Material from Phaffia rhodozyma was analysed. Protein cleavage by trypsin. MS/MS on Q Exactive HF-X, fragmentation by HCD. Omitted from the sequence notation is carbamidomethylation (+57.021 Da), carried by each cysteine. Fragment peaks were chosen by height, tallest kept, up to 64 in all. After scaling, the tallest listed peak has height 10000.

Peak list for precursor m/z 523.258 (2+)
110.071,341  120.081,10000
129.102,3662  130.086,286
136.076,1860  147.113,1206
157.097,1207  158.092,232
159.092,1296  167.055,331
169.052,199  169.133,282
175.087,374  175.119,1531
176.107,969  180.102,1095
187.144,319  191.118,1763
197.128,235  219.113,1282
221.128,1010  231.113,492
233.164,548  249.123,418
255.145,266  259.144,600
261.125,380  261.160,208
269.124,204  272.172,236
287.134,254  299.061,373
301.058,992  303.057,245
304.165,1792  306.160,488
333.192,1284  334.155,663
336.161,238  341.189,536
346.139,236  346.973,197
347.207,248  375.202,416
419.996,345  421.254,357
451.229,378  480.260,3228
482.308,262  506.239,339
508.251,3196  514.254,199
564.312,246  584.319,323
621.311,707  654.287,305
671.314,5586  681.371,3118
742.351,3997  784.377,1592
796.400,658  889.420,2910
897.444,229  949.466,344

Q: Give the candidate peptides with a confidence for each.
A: GVFAYGFER, 0.99

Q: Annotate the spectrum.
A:
120.081,imm F
129.102,a2
136.076,imm Y
157.097,b2
158.092,y1-NH3
175.119,y1
191.118,int. FA-CO
219.113,int. FA
287.134,y2-NH3
304.165,b3
336.161,y5(2+)
347.207,a4
375.202,b4
451.229,y3
508.251,y4
514.254,parent-H2O(2+)
654.287,y5-NH3
671.314,y5
742.351,b7
889.420,y7